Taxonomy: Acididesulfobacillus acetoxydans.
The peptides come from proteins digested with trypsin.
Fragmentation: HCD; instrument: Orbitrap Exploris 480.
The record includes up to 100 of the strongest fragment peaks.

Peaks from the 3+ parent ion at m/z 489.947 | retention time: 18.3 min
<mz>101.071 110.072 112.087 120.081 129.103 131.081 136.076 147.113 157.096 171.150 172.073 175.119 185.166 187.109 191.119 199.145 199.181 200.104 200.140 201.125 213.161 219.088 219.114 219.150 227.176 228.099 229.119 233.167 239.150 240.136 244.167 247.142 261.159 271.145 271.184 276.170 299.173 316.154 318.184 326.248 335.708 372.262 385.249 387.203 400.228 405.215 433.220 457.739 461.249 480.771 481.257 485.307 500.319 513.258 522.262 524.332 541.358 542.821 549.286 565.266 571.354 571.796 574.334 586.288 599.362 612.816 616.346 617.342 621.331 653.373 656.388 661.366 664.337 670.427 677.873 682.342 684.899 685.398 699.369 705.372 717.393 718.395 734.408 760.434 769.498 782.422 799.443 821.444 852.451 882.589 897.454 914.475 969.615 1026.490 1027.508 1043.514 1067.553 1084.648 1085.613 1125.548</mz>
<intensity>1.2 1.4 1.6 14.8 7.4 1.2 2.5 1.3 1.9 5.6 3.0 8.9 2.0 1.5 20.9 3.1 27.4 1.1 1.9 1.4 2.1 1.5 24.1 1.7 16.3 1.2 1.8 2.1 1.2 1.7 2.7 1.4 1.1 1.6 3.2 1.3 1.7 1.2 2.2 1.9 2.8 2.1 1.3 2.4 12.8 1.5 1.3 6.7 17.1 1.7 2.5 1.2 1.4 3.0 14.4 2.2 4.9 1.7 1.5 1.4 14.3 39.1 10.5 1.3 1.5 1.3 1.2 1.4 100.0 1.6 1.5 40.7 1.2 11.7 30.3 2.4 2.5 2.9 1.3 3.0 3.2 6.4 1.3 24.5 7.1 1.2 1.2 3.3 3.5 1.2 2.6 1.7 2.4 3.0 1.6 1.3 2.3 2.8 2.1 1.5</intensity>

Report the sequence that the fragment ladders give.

The uncharged mass of the precursor at m/z 489.947 (3+) is 1466.819 Da.

y fragments, read from the C-terminus, starting with one water and one proton (19.018):
y1 175.119: +156.101 = R
y ion 541.358: +366.239 = an open gap
y ion 799.443: +258.085 = maybe E + E
y ion 914.475: +115.032 = D
y ion 1043.514: +129.039 = E
Difference between MH+ and the last y ion: 424.31 = an open gap

Starting from a proton (1.007), the b series reads from the N-terminus:
b2 227.176: +226.169 = maybe L/I + L/I
b3 326.248: +99.072 = V

Given the precursor mass, the b ion at 326.248 and the y ion at 1043.514 break bonds that are 99.07 apart: V

Sequence with mass gaps: {226.169}VVED{258.085}{366.239}R.

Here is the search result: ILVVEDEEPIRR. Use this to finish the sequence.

IL weighs 226.168, for the gap of 226.169.
EE weighs 258.085, for the gap of 258.085.
PIR weighs 366.238, for the gap of 366.239.
Its calculated mass is 1466.809 Da, and the precursor gives 1466.819.

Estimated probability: 99%
Labelled peaks: 112.09 (imm R-NH3); 171.15 (internal-VV-CO); 175.12 (y1+); 185.17 (internal-LV-CO); 199.15 (internal-VV); 199.18 (a2+); 201.13 (internal-VE-CO); 213.16 (internal-LV); 227.18 (b2+); 229.12 (internal-VE); 271.18 (y4++); 326.25 (b3+); 335.71 (y5++); 400.23 (y6++); 457.74 (y7++); 513.26 (y8-H2O++); 522.26 (y8++); 524.33 (y4-NH3+); 541.36 (y4+); 571.80 (y9++); 612.82 (y10-NH3++); 621.33 (y10++); 653.37 (y5-NH3+); 677.87 (y11++); 782.42 (y6-NH3+); 799.44 (y6+); 897.45 (y7-NH3+); 914.48 (y7+); 1026.49 (y8-NH3+); 1043.51 (y8+); 1125.55 (y9-NH3+)
Looks chimeric with: VGNLDSIVVAQKPK, 3+, precursor 489.96. Ions: 147.11 (y1+); 157.10 (b2+); 244.17 (y2+); 372.26 (y3+); 500.32 (y4+); 586.29 (b6+); 670.43 (y6+); 699.37 (b7+); 769.50 (y7+); 969.62 (y9+); 1084.65 (y10+)